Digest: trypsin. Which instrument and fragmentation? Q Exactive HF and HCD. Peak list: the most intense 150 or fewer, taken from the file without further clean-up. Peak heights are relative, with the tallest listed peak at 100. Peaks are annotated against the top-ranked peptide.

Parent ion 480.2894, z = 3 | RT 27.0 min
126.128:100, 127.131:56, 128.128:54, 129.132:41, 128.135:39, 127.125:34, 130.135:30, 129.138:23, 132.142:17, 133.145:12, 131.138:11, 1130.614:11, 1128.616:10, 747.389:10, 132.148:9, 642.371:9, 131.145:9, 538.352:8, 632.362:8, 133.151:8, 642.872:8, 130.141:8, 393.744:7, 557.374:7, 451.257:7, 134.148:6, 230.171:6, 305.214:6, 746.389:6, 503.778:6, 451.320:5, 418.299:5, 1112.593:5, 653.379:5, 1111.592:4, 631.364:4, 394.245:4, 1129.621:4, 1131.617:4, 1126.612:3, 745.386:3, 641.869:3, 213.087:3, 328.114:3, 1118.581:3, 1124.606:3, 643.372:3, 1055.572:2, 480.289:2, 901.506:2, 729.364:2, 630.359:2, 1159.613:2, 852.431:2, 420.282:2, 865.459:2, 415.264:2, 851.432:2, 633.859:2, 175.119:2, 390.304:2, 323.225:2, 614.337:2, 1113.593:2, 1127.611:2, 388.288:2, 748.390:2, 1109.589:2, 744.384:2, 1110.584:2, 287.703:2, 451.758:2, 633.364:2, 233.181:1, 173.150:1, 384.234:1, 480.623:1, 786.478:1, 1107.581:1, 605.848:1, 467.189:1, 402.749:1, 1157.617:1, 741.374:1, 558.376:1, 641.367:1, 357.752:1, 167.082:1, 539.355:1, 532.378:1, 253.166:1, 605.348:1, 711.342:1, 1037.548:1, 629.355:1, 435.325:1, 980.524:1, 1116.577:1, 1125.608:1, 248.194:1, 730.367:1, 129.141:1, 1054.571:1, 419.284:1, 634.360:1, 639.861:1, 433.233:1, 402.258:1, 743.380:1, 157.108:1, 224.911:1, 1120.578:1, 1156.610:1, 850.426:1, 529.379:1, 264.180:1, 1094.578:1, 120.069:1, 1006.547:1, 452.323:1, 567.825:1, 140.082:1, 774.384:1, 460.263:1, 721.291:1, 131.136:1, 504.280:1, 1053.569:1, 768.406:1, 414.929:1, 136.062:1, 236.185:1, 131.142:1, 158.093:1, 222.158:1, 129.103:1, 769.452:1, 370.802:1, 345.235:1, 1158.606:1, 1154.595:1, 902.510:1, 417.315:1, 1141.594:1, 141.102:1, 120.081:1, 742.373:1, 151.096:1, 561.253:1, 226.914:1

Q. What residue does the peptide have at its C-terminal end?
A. That is lysine (K).

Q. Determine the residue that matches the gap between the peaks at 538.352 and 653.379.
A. Peak-to-peak difference 115.027; matches aspartate (D), residue mass 115.027.

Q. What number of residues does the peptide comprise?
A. Peptide length = 7 residues.

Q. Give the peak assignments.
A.
451.320	y1 +K[+304.2071]
538.352	y2 +S
653.379	y3 +D
768.406	y4 +D
865.459	y5 +P
433.233	y5²⁺
418.299	b1 +[+304.2071]-L
287.703	b2²⁺ +R
786.478	b4 +PD
393.744	b4²⁺
901.506	b5 +D
451.257	b5²⁺
557.374	b2-NH3
769.452	b4-NH3
390.304	a1
480.289	precursor³⁺
328.114	internal-PDD
305.214	tag ion
126.128	tag reporter
127.125	tag reporter
127.131	tag reporter
128.128	tag reporter
128.135	tag reporter
129.132	tag reporter
129.138	tag reporter
129.141	tag reporter
130.135	tag reporter
130.141	tag reporter
131.136	tag reporter
131.138	tag reporter
131.142	tag reporter
131.145	tag reporter
132.142	tag reporter
132.148	tag reporter
133.145	tag reporter
133.151	tag reporter
134.148	tag reporter
394.245	b4²⁺+i
451.758	b5²⁺+i
452.323	y1+i
480.623	precursor³⁺+i
539.355	y2+i
558.376	b2-NH3+i
902.510	b5+i

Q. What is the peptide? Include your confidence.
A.
- [+304.2071]-LRPDDSK[+304.2071]: 99%